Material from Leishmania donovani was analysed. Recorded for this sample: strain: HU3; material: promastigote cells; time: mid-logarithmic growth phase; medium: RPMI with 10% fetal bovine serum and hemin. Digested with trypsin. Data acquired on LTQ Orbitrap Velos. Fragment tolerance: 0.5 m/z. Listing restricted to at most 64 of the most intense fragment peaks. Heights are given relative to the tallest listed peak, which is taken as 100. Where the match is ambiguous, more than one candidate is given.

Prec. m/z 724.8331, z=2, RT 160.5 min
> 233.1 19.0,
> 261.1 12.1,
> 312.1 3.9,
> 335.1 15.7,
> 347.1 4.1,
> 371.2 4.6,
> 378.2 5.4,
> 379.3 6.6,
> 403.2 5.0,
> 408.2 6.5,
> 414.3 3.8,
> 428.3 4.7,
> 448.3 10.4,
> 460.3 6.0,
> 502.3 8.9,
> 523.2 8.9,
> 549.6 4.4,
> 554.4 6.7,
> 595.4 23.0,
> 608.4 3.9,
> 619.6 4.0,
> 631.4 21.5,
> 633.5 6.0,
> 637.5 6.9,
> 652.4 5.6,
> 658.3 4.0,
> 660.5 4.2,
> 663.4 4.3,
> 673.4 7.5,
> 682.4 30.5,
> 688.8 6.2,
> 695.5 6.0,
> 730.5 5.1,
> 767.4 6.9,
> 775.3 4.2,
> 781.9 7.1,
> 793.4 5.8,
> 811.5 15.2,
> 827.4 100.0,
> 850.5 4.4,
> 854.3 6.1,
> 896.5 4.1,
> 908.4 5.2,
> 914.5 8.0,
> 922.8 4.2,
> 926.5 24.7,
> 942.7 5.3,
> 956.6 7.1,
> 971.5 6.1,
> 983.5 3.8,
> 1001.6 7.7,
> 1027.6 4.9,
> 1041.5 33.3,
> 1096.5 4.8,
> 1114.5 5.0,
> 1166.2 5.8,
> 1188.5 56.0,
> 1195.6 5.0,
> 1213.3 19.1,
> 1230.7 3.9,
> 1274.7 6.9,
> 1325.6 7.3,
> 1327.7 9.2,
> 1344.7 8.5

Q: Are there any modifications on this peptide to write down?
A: Yes, it bears carbamidomethylation on C10.

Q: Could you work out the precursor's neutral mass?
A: 1447.652 Da; that is (m/z − 1.00728) times 2.

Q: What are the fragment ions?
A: {"233.1": "a2+", "261.1": "b2+", "335.1": "y2+", "408.2": "b3+", "448.3": "y3+", "523.2": "b4+", "595.4": "y4+", "682.4": "y5+", "767.4": "b6+", "793.4": "y6-H2O+", "811.5": "y6+", "854.3": "b7+", "908.4": "y7-H2O+", "926.5": "y7+", "983.5": "b8-H2O+", "1001.6": "b8+", "1041.5": "y8+", "1096.5": "b9-H2O+", "1114.5": "b9+", "1188.5": "y9+", "1274.7": "b10+"}

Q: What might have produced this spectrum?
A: FLFDDESFIC[Carbamidomethyl]R
Reliability: 99%
Next best: nothing close

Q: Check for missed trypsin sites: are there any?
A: Zero.

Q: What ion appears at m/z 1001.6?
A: What appears at m/z 1001.6 is b8+, namely the first 8 residues (FLFDDESF), charge 1+.